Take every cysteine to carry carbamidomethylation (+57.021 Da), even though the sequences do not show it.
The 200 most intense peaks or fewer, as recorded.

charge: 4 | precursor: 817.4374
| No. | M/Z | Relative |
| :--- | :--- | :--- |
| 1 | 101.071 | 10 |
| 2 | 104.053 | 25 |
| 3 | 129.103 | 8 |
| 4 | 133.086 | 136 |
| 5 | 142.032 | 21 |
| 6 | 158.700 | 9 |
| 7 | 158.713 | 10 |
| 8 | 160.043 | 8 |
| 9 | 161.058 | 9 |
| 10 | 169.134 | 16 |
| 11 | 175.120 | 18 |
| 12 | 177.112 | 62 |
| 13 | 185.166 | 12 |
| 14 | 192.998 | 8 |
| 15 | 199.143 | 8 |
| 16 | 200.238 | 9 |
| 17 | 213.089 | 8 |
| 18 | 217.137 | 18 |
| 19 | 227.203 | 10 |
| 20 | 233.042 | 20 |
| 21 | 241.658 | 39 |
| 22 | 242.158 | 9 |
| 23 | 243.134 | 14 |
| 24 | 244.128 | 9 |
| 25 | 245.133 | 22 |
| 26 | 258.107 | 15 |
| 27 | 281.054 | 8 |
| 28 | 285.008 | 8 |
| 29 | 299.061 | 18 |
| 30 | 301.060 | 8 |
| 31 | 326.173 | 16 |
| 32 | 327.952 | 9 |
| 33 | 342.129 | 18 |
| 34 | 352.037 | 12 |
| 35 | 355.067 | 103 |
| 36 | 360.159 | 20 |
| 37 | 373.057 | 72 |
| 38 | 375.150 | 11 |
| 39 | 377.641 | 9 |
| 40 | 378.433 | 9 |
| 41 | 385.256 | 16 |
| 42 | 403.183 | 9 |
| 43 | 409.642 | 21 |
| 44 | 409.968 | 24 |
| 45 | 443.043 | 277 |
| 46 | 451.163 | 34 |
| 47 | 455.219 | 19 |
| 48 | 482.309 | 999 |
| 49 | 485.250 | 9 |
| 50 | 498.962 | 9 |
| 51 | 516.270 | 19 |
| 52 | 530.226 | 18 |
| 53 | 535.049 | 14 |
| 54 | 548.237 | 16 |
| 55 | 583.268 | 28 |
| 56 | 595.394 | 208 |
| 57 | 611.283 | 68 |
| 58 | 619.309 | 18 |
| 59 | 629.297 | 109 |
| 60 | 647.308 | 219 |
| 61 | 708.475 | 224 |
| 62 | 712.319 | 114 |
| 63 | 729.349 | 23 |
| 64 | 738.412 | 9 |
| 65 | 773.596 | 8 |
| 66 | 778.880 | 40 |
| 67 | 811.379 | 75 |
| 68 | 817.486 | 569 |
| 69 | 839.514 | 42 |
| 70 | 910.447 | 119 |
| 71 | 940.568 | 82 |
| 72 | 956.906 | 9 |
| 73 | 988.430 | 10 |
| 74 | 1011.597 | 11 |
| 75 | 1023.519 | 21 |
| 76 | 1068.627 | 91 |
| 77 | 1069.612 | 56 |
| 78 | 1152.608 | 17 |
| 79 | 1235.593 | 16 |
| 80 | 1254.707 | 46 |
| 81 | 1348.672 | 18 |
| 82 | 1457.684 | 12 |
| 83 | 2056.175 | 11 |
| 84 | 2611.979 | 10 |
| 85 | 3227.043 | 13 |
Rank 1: LMDSTVPDEIQEVVIETLSVGATMLLPPLR, probability 0.99
Mods: none
Chemical formula: C144H244N34O47S2
Calculated monoisotopic mass: 3265.7190 Da
Mass error: +0.5 ppm
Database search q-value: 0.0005
Species: Homo sapiens
Precursor neutral mass: 3265.720 Da
Stretches of unproven order: L1-M2, S4-T5, P7-E9, I10-V13, V14-L18, S19-V20, P28-L29
Peaks accounted for: {"482.309": "y4", "708.475": "y6", "647.308": "b6", "595.394": "y5", "712.319": "int(PDEIQE)", "629.297": "b6-H2O", "1068.627": "y10", "940.568": "y8", "1254.707": "y12", "839.514": "y7", "241.658": "y4++", "104.053": "imm(M)", "245.133": "b2", "360.159": "b3", "217.137": "a2", "175.120": "y1", "342.129": "int(PDE)", "619.309": "a6", "530.226": "b5-H2O", "548.237": "b5", "385.256": "y3", "258.107": "int(QE)", "243.134": "int(EI)", "1457.684": "b13", "1011.597": "y9", "988.430": "b9", "101.071": "imm(Q)", "244.128": "int(SVG)", "403.183": "int(DSTV)", "242.158": "y4++ 13C", "213.089": "int(PD)", "199.143": "int(VV)"}

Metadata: The sample was taken from Homo sapiens. Conditions of this sample: strain: HCT116; material: cells; treatment: DSP crosslinking; extract: immunoprecipitation, on-bead tryptic digest. The proteins underwent trypsin digestion. Measurements were performed with Q Exactive Plus as the instrument. Fragment peaks have been charge-reduced to 1+ wherever their charge could be determined.